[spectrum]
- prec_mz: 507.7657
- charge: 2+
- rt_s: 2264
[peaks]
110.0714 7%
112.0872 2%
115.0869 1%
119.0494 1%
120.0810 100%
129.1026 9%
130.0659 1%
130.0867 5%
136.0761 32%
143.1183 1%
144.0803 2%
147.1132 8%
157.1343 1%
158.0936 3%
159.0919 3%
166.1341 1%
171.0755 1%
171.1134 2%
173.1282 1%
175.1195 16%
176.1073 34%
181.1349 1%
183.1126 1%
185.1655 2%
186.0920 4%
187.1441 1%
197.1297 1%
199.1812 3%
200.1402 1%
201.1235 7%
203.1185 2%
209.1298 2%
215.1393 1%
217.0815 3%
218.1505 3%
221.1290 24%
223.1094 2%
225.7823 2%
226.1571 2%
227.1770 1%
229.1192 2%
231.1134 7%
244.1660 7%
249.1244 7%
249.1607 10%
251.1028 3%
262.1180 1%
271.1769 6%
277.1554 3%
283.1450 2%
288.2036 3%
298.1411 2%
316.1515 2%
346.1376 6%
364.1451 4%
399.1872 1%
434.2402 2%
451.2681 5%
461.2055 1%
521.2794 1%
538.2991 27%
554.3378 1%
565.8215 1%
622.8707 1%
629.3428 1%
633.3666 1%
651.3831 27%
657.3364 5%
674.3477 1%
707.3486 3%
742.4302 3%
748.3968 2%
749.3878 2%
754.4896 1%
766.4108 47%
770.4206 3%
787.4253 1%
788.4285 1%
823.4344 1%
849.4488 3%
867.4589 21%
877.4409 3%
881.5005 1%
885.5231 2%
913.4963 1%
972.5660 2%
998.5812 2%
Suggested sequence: FTDISYLR, confident
Molecular formula: C47H71N11O14
Monoisotopic mass: 1013.5182 Da
Explained intensity: 70%
Bond coverage: 7 of 7
Peak annotations: 112.09: immonium R-NH3 | 120.08: immonium F | 136.08: immonium Y | 158.09: y1-NH3 | 173.13: int(IS-CO) | 175.12: y1 | 183.11: int(IS-H2O) | 201.12: int(IS) | 217.08: int(TD) | 221.13: a2 | 223.11: int(SY-CO) | 229.12: int(DI) | 231.11: b2-H2O | 249.12: b2 | 249.16: int(YL-CO) | 251.10: int(SY) | 271.18: y2-NH3 | 277.16: int(YL) | 288.20: y2 | 298.14: int(DIS-H2O) | 316.15: int(DIS) | 346.14: b3-H2O | 451.27: y3 | 538.30: y4 | 651.38: y5 | 748.40: y6-H2O | 749.39: y6-NH3 | 766.41: y6 | 849.45: y7-H2O | 867.46: y7

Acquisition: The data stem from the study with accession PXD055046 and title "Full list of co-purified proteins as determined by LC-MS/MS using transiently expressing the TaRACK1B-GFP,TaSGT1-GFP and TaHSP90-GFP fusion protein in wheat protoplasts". The sample was obtained from Triticum aestivum. Sample details: material: protoplasts; genotype: transient expression of TaSGT1-GFP; treatment: bait TaSGT1-GFP; time: 16 h after transfection; extract: immunoprecipitation eluate. Protease used: trypsin. For these spectra the fragmentation method was HCD.